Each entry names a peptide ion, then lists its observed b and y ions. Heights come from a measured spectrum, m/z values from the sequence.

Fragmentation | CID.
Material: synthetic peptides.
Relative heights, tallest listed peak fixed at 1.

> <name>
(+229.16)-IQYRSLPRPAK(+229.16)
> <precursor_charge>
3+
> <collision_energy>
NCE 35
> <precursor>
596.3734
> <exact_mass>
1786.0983
mass  height  annotation
188.64  0.01  y1^2
272.69  0.03  y3^2
343.25  0.07  b1
376.28  0.17  y1
395.74  0.06  b4^2
399.26  0.10  y5^2
439.26  0.04  b5^2
447.31  0.05  y2
455.81  0.09  y6^2
471.31  0.08  b2
495.80  0.03  b6^2
499.32  0.15  y7^2
544.37  1.00  y3
622.38  0.58  b8^2
634.38  0.04  b3
658.90  0.05  y9^2
670.90  0.01  b9^2
700.47  0.01  y4
706.42  0.15  b10^2
722.93  0.10  y10^2
790.48  0.06  b4
797.52  0.08  y5
877.51  0.02  b5
910.60  0.01  y6
990.59  0.04  b6
997.64  0.02  y7
1087.65  0.01  b7

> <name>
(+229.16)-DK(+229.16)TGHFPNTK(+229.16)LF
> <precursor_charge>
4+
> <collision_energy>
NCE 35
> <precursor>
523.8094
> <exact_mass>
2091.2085
mass  height  annotation
279.17  0.01  y2
333.20  0.05  b5^3
345.20  0.03  b1
369.24  0.01  y4^2
382.22  0.07  b6^3
414.57  0.01  b7^3
430.77  0.04  b4^2
452.59  0.13  b8^3
464.26  0.01  y10^3
474.79  0.37  y6^2
486.27  0.06  b9^3
499.30  0.45  b5^2
548.32  0.07  y7^2
572.83  1.00  b6^2
583.35  0.03  y11^3
605.36  0.04  b10^3
621.36  0.02  b7^2
636.43  0.06  y3
643.05  0.04  b11^3
645.36  0.08  y9^2
678.38  0.02  b8^2
737.48  0.06  y4
851.52  0.04  y5
948.57  0.04  y6

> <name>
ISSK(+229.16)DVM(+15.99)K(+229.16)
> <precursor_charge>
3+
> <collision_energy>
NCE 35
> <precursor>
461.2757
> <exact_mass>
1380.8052
mass  height  annotation
201.12  0.04  b2
262.16  0.11  y2^2
311.69  0.25  y3^2
323.21  0.03  b4^2
369.21  0.06  y4^2
376.28  0.31  y1
380.72  0.09  b5^2
430.26  0.45  b6^2
503.78  0.04  b7^2
523.31  1.00  y2
547.84  0.07  y5^2
591.35  0.15  y6^2
622.38  0.06  y3
634.87  0.08  y7^2
645.41  0.07  b4
737.41  0.05  y4
760.44  0.10  b5
859.51  0.02  b6

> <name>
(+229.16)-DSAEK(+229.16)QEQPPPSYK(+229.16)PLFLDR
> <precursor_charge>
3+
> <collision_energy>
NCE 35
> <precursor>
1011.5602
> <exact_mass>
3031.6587
mass  height  annotation
345.20  0.04  b1
432.23  0.02  b2
495.29  0.02  b5^2
503.27  0.02  b3
559.32  0.09  b6^2
623.84  0.19  b7^2
632.31  0.11  b4
684.40  0.05  y9^2
687.87  0.65  b8^2
732.92  0.07  y10^2
736.39  0.16  b9^2
760.44  0.19  y6
781.45  0.16  y11^2
784.92  0.02  b10^2
829.98  0.86  y12^2
876.96  0.05  b12^2
894.01  0.04  y13^2
958.49  0.42  b13^2
989.57  0.28  b5
1022.56  0.02  y15^2
1117.69  0.05  y7
1137.12  0.21  b14^2
1201.19  0.12  y16^2
1242.19  0.04  b16^2
1246.67  0.16  b7
1265.71  0.02  y17^2
1280.76  0.02  y8
1301.23  0.07  y18^2
1315.73  0.05  b17^2
1344.74  0.16  y19^2
1367.79  0.02  y9
1372.27  0.04  b18^2
1374.73  0.54  b8
1429.78  1.00  b19^2
1464.84  0.09  y10
1561.89  0.21  y11
1658.95  0.23  y12
1915.98  0.02  b13

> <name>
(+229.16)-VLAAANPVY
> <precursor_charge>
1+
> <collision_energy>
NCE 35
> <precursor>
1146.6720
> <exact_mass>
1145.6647
mass  height  annotation
329.24  0.03  b1
442.32  0.11  b2
513.36  0.19  b3
584.40  0.27  b4
655.43  0.40  b5
769.48  1.00  b6
818.44  0.02  y8
866.53  0.09  b7
965.60  0.36  b8

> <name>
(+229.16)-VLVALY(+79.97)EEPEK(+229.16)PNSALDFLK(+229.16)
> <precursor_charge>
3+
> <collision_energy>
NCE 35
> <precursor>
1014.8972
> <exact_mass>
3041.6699
mass  height  annotation
329.24  0.10  b1
376.28  0.22  y1
442.32  0.20  b2
489.36  0.09  y2
541.39  0.34  b3
568.83  0.01  y8^2
612.43  0.25  b4
617.36  0.01  y9^2
636.43  0.38  y3
725.51  0.14  b5
751.46  0.12  y4
795.98  0.51  y10^2
860.51  0.04  y11^2
864.54  0.10  y5
905.49  0.59  b11^2
909.03  1.00  y12^2
935.58  0.12  y6
954.02  0.09  b12^2
968.54  0.21  b6
973.55  0.14  y13^2
1022.61  0.04  y7
1038.07  0.05  y14^2
1054.56  0.02  b14^2
1090.08  0.05  b15^2
1097.58  0.12  b7
1136.65  0.05  y8
1146.62  0.14  b16^2
1159.59  0.13  y15^2
1204.13  0.23  b17^2
1216.13  0.09  y16^2
1226.63  0.35  b8
1233.70  0.48  y9
1251.65  0.42  y17^2
1277.67  0.05  b18^2
1301.18  0.20  y18^2
1323.68  0.05  b9
1334.21  0.08  b19^2
1357.73  0.14  y19^2
1452.72  0.10  b10
1590.96  0.03  y10
1809.98  0.02  b11

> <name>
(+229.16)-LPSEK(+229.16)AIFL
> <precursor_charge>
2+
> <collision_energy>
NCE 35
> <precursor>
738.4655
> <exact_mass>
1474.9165
mass  height  annotation
279.17  0.02  y2
343.25  0.45  b1
507.32  0.16  b5^2
527.34  0.02  b3
542.84  0.55  b6^2
567.34  0.08  y8^2
599.38  0.81  b7^2
656.38  0.08  b4
672.92  0.56  b8^2
820.55  0.10  y5
949.59  0.02  y6
1036.62  0.03  y7
1084.68  0.01  b6
1133.68  1.00  y8
1197.76  0.01  b7

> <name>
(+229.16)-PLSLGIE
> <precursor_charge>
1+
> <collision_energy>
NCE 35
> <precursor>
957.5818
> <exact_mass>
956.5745
mass  height  annotation
327.22  0.01  b1
431.25  0.01  y4
440.31  0.23  b2
518.28  0.01  y5
527.34  0.44  b3
640.42  0.39  b4
697.44  0.97  b5
810.53  1.00  b6

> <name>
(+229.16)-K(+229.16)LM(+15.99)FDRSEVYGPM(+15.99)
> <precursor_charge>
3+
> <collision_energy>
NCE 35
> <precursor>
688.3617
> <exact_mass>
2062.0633
mass  height  annotation
263.11  0.33  y2
320.13  0.33  y3
555.33  0.17  b5^2
582.26  0.33  y5
633.38  1.00  b6^2
741.41  0.50  b8^2
790.95  0.83  b9^2
872.48  0.67  b10^2
900.99  0.83  b11^2
949.52  0.33  b12^2
954.43  0.33  y8